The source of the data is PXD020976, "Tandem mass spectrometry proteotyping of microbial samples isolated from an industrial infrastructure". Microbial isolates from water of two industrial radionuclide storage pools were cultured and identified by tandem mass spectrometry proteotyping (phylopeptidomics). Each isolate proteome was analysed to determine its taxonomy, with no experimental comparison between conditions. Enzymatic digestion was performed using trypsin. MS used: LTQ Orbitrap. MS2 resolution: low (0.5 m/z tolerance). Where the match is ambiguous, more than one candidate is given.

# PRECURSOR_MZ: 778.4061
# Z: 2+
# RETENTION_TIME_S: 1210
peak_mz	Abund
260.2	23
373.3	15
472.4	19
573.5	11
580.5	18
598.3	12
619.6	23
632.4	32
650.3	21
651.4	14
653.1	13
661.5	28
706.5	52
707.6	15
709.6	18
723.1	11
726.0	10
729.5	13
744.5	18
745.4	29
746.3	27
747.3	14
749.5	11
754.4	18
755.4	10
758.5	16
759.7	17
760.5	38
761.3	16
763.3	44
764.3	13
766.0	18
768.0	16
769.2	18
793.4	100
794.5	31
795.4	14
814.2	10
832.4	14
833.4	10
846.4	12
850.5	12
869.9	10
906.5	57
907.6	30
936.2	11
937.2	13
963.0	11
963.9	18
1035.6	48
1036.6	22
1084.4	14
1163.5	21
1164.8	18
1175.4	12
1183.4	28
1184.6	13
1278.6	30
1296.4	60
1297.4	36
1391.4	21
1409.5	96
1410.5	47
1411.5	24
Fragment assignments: y2+ +LK 260.2, y3+ +L 373.3, y4+ +V 472.4, y5+ +M[Oxidation] 619.6, y6+ +S 706.5, y7+ +S 793.4, y8+ +I 906.5, y9+ +E 1035.6, y10+ +Q 1163.5, y12++ +SA 661.5, b6+ 650.3, b7+ +I 763.3, b8+ +S 850.5, b10+ +SM[Oxidation] 1084.4, b11+ +V 1183.4, b12+ +L 1296.4, b13+ +L 1409.5, b6-H2O+ 632.4, b7-H2O+ 745.4, b8-H2O+ 832.4, b12-H2O+ 1278.6, parent-H2O++ 769.2, y6+ 13C 707.6, b7+ 13C 764.3, y7+ 13C 794.5, y8+ 13C 907.6, y9+ 13C 1036.6, b11+ 13C 1184.6, b12+ 13C 1297.4, b13+ 13C 1410.5
Sequences that fit:
1) SFSAQEISSM[Oxidation]VLLK, 99%
PTMs: oxidation on M10
Chemical formula: C68H114N16O23S
Monoisotopic mass: 1554.7963 Da
Error: +0.8 ppm
Intensity explained: 65%
Bonds covered: 11 of 13
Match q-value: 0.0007
Order not shown by the fragments: S1-F2, S3-A4